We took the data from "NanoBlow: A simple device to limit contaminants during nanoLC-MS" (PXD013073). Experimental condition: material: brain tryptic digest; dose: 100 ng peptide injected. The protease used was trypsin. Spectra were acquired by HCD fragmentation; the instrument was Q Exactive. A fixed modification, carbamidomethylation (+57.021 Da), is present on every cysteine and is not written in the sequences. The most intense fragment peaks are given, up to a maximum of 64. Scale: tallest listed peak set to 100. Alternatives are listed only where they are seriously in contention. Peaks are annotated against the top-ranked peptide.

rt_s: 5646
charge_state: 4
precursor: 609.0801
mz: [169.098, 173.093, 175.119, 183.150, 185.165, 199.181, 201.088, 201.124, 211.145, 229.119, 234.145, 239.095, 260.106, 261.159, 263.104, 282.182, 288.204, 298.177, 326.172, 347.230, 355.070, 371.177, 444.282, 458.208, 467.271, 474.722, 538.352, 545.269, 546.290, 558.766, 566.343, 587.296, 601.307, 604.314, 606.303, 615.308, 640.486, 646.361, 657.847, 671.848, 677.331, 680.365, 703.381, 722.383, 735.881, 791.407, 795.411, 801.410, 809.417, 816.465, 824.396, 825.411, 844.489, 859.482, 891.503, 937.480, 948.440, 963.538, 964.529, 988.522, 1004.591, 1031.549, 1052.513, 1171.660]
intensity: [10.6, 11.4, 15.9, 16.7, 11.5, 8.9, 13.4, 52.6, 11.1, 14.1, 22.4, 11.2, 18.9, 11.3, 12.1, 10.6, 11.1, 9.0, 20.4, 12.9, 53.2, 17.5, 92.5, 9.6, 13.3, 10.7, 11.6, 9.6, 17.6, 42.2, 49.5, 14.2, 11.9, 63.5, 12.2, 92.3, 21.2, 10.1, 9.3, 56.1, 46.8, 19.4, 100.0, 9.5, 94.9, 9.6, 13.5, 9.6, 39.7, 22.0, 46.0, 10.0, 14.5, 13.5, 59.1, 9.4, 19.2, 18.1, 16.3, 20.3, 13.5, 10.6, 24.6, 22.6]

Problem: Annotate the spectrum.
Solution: 169.098 [internal PA]; 173.093 [a2]; 183.150 [internal PL-CO]; 201.088 [b2]; 201.124 [internal LS]; 211.145 [internal PL]; 234.145 [y2]; 260.106 [internal VC]; 261.159 [internal FL]; 282.182 [internal PAL]; 298.177 [internal PLS]; 347.230 [y3]; 371.177 [internal CPL]; 444.282 [y4]; 458.208 [internal CPLS]; 474.722 [b8++]; 558.766 [b10++]; 587.296 [y5-NH3]; 604.314 [y5]; 606.303 [b11-H2O++]; 615.308 [b11++]; 671.848 [b12++]; 703.381 [y6]; 735.881 [b13++]; 809.417 [b14++]; 816.465 [y7]; 948.440 [b8]; 963.538 [y8]

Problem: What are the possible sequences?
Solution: AEQPHTFHPALLQFLVCPLSK, very strong